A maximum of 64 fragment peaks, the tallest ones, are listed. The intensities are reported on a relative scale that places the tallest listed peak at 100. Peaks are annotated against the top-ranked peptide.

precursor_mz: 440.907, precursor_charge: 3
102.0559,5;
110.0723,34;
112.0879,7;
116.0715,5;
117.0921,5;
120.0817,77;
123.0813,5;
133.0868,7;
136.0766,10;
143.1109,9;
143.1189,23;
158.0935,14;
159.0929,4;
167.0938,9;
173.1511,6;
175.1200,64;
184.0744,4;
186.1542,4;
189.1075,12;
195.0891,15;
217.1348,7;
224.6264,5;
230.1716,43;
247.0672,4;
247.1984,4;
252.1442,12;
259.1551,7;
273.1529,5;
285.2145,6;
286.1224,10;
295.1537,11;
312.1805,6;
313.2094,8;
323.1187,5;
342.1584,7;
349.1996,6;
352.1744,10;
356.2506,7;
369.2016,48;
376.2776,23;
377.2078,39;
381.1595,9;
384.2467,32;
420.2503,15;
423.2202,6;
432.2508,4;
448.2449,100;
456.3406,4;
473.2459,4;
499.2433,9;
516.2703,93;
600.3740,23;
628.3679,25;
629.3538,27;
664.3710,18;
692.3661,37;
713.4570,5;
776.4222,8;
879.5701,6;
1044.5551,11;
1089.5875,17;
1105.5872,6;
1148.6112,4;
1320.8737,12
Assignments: y1 (175.1200), y2 (312.1805), y3 (369.2016), y4 (516.2703), y5 (629.3538), y6 (776.4222), b1 (377.2078), b2 (448.2449), b4 (692.3661), y1-NH3 (158.0935), y2-NH3 (295.1537), y3-NH3 (352.1744), y4-NH3 (499.2433), b2-CH4SO (384.2467), b4-CH4SO (628.3679), a2 (420.2503), a4 (664.3710), int. GH-CO (167.0938), int. GH (195.0891), int. FGH (342.1584), imm(H) (110.0723), imm(R-NH3) (112.0879), imm(F) (120.0817), cleaved tag (230.1716)
Leading candidate: (+229.16)-M(+15.99)APFIFGHR (confidence 99%)
Mods: a TMT 6/10/11-plex tag on the N-terminus and oxidation on M1 | Formula: C59[13C]4H94N15[15N]O13S | Calculated monoisotopic mass: 1319.7012 Da | Bonds covered: 8 of 8 | Taxon: Cupriavidus necator | Observed mass: 1319.699 Da | Order not shown by the fragments: none

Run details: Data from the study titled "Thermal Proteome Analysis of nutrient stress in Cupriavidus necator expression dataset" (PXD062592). The sample comes from Cupriavidus necator H16. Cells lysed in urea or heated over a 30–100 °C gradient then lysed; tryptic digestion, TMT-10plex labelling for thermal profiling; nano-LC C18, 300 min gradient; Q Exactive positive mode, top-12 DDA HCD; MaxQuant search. Recorded for this sample: strain: H16; material: cells. Peptides were generated by digestion with trypsin. Instrument = Q Exactive. Note that fragments of known charge are reported as if singly charged.